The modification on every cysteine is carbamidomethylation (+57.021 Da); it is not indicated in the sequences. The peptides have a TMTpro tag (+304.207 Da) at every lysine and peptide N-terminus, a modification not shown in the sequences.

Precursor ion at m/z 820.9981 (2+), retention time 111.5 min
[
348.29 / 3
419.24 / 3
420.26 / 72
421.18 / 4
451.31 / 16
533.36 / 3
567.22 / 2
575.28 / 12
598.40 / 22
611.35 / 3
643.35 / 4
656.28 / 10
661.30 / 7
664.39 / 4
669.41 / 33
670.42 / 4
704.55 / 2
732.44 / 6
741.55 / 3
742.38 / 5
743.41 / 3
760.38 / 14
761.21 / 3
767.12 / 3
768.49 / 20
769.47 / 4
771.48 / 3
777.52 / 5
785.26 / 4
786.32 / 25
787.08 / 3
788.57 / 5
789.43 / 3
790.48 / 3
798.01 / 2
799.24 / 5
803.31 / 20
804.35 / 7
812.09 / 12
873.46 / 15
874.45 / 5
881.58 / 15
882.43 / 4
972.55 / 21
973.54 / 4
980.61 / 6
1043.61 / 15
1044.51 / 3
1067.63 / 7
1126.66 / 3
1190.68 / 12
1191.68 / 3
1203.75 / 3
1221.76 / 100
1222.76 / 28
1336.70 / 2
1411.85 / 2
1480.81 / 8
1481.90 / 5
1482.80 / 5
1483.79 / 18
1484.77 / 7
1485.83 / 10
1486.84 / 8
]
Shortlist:
* DPGSVIVAFK | firm
Modified residues: only the fixed ones | Formula: C64[13C]14H127N13[15N]4O20 | Matched intensity: 70% | Bond coverage: 8 of 9 | Residues the ladder does not order: P2-G3
Peaks accounted for: 420.26 b1, 421.18 b1 isotope, 451.31 y1, 598.40 y2, 611.35 y9^2, 643.35 b4-H2O, 661.30 b4, 669.41 y3, 670.42 y3 isotope, 732.44 a5, 742.38 b5-H2O, 760.38 b5, 761.21 b5 isotope, 768.49 y4, 769.47 y4 isotope, 812.09 precursor-H2O^2, 873.46 b6, 874.45 b6 isotope, 881.58 y5, 882.43 y5 isotope, 972.55 b7, 973.54 b7 isotope, 980.61 y6, 1043.61 b8, 1044.51 b8 isotope, 1067.63 y7, 1190.68 b9, 1191.68 b9 isotope, 1203.75 y9-H2O, 1221.76 y9, 1222.76 y9 isotope

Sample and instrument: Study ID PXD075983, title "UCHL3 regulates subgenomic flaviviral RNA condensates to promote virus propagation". Organism: Homo sapiens. Conditions of this sample: strain: HEK293; material: streptavidin pulldown of cell lysate; extract: biotinylated proteins (BASU proximity labelling, streptavidin enrichment); mixed conditions: ZIKV sfRNA-BoxB or control RNA motif, Zika virus or mock infection. The digest was prepared with trypsin. The measurements used Q Exactive HF as the mass spectrometer and CID for fragmentation. Expect fragment mass errors of up to 0.5 m/z.